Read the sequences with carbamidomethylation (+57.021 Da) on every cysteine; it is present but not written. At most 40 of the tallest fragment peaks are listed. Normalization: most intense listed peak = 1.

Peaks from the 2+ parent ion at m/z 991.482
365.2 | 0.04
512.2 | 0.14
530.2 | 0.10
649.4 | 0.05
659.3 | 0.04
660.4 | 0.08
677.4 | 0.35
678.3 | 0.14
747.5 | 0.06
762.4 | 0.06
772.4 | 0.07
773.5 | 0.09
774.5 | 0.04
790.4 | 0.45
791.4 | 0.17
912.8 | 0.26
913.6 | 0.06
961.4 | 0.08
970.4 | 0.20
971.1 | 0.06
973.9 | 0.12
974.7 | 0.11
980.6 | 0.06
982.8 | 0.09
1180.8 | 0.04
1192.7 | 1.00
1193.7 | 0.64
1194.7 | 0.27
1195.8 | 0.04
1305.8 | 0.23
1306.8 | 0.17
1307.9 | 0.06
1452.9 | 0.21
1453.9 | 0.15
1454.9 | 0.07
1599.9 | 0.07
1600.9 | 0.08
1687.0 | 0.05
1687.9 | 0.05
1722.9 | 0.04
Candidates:
1. [Carbamyl]-DHSFFIPDIEYLSDIK - 90%
Modified residues: carbamylation on the N-terminus | Formula: C92H132N20O29 | Theoretical neutral mass: 1980.9469 Da | Intensity explained: 79% | Bonds covered: 8 of 15 | Protein: Cytoplasmic 60S subunit biogenesis factor ZNF622 (ZNF622, Q969S3) | Location: 274-289 | Precursor neutral mass: 1980.949 Da
What each peak is: 365.2 is b3-H2O, 512.2 is b4-H2O, 530.2 is b4, 649.4 is a5, 659.3 is b5-H2O, 660.4 is b5-NH3, 677.4 is b5, 678.3 is b5 isotope, 762.4 is a6, 772.4 is b6-H2O, 790.4 is b6, 791.4 is b6 isotope, 912.8 is y15^2+, 980.6 is y8, 982.8 is precursor-H2O^2+, 1192.7 is y10, 1193.7 is y10 isotope, 1305.8 is y11, 1306.8 is y11 isotope, 1452.9 is y12, 1453.9 is y12 isotope, 1599.9 is y13, 1600.9 is y13 isotope, 1687.0 is y14, 1687.9 is y14 isotope, 1722.9 is b14

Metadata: Organisms in this study: Homo sapiens and Mus musculus. Experimental condition: method: CID, ion trap MS/MS peak list (MaxQuant). The proteins were cleaved with trypsin. Fragment m/z values are accurate only to about 0.5.